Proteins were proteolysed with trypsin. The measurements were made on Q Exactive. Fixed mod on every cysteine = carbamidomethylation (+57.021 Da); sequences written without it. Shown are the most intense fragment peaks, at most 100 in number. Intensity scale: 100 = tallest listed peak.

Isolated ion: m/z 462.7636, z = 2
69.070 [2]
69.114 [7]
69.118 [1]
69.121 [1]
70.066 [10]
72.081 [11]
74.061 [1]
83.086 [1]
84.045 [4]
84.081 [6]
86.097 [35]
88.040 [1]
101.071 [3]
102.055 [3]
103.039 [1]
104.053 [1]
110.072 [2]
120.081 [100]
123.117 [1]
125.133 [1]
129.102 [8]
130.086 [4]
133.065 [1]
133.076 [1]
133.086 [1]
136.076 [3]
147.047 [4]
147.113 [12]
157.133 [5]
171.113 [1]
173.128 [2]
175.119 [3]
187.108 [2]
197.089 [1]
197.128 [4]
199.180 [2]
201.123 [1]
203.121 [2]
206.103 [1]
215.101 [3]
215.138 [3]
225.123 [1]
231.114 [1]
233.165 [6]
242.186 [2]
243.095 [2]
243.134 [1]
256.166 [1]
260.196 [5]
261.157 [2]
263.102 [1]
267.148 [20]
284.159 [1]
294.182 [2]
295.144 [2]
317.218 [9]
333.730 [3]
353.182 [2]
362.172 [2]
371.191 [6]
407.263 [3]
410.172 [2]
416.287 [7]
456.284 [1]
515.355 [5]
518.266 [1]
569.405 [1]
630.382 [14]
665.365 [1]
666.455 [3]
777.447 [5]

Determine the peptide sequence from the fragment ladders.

Given a precursor m/z of 462.7636 and a charge of 2+, the neutral mass equals 923.513 Da.

y series, C-terminal end first, starting from the mass of water plus a proton (19.018):
y1 147.113: +128.095 = K
y2 260.196: +113.083 = L/I
y3 317.218: +57.022 = G
y4 416.287: +99.069 = V
y5 515.355: +99.068 = V
y6 630.382: +115.027 = D
y7 777.447: +147.065 = F
Subtract the last y ion from the whole peptide (MH+): 147.07 = F

The b series goes from the N-terminus, and its starting value is a proton (1.007):
b2 295.144: +294.137 = perhaps F + F
b3 410.172: +115.028 = D

Spectrum assigned to FFDVVGLK (calc. 923.512 Da). Caveat: nothing in these steps tells L from I.

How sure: 99%
Matched peaks: V immonium at 72.08 | K-NH3 immonium at 84.08 | L/I immonium at 86.10 | D immonium at 88.04 | F immonium at 120.08 | y1-H2O at 129.10 | y1-NH3 at 130.09 | y1 at 147.11 | GL internal at 171.11 | DV-CO internal at 187.11 | DV internal at 215.10 | y2-H2O at 242.19 | VVG internal at 256.17 | y2 at 260.20 | FD internal at 263.10 | a2 at 267.15 | b2 at 295.14 | y3 at 317.22 | FDV internal at 362.17 | DVVG internal at 371.19 | b3 at 410.17 | y4 at 416.29 | y5 at 515.36 | y6 at 630.38 | y7 at 777.45